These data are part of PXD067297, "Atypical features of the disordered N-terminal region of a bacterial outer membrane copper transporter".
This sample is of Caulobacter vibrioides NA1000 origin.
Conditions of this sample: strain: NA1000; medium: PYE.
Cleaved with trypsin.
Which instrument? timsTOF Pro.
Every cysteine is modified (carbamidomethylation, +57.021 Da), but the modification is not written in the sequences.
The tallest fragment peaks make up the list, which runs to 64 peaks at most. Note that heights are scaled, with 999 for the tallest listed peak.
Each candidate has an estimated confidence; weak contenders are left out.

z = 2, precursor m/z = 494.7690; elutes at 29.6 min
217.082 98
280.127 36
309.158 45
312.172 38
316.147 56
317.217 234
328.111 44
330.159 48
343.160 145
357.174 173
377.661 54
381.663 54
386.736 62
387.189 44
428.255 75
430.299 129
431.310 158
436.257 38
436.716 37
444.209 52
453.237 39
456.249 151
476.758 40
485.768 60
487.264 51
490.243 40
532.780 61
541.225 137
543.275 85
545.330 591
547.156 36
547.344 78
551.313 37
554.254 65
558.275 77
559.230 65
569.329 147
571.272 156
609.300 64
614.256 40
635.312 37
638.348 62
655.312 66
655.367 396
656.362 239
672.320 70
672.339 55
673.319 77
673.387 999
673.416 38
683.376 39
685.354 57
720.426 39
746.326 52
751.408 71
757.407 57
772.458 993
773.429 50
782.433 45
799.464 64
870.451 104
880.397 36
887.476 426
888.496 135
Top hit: TDVQDIIGK
ID confidence: near certain
Modified residues: none; Chemical formula: C42H73N11O16; Theoretical neutral mass: 987.5237 Da; Intensity explained: 64%; Bond coverage: 6 of 8; From protein: TonB-dependent outer membrane receptor ChvT (chvT, A0A0H3CCA6); Residues: 931-939; Neutral mass: 987.523 Da
Peaks accounted for: 217.082 = b2 | 316.147 = b3 | 317.217 = y3 | 343.160 = internal DVQ | 357.174 = internal QDI | 386.736 = y7++ | 430.299 = y4 | 444.209 = b4 | 485.768 = p-H2O++ | 541.225 = b5-H2O | 545.330 = y5 | 559.230 = b5 | 655.367 = y6-H2O | 656.362 = y6-NH3 | 672.320 = b6 | 673.387 = y6 | 772.458 = y7 | 870.451 = y8-NH3 | 887.476 = y8